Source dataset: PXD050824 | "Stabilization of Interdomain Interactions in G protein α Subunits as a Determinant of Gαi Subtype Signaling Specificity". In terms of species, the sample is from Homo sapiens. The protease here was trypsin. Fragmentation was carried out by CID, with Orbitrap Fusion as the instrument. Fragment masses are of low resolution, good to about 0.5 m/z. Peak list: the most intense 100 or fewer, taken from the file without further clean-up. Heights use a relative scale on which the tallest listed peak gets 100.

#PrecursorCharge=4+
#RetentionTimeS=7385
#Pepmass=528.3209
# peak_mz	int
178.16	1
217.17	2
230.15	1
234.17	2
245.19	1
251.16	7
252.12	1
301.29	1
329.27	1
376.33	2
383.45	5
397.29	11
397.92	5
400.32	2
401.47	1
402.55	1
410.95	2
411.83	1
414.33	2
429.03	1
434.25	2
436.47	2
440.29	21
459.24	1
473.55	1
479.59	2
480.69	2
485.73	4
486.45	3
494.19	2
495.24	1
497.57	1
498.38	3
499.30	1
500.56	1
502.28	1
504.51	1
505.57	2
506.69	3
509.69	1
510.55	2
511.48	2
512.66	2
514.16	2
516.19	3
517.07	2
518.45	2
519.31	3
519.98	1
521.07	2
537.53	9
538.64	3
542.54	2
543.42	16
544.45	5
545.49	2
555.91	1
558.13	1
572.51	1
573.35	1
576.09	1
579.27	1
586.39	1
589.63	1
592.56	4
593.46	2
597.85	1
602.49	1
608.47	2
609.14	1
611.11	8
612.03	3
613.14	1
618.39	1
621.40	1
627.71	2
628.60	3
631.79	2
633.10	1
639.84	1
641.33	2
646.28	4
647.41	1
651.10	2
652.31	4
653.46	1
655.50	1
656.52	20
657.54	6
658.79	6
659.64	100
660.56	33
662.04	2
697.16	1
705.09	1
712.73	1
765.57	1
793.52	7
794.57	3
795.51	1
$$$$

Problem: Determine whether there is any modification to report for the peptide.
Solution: Yes. Modification list: a TMT 6/10/11-plex tag on the N-terminus and a TMT 6/10/11-plex tag on K10.

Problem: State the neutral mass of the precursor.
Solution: The m/z less the proton mass (1.00728), all multiplied by 4, is 2109.254 Da.

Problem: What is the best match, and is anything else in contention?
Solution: (tmt)-ALELHPFSMK(tmt)PLLR [confident]

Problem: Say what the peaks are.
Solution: 397.29 (b5^2+); 414.33 (b2); 440.29 (y9^3+); 498.38 (y4); 499.30 (y4 isotope); 519.31 (b7^2+); 537.53 (y7^2+); 543.42 (b3); 544.45 (b3 isotope); 611.11 (y8^2+); 656.52 (b4); 657.54 (b4 isotope); 659.64 (y9^2+); 793.52 (b5); 794.57 (b5 isotope)

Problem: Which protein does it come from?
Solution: Sperm-associated antigen 1 (SPAG1, Q07617), residues 513 to 526.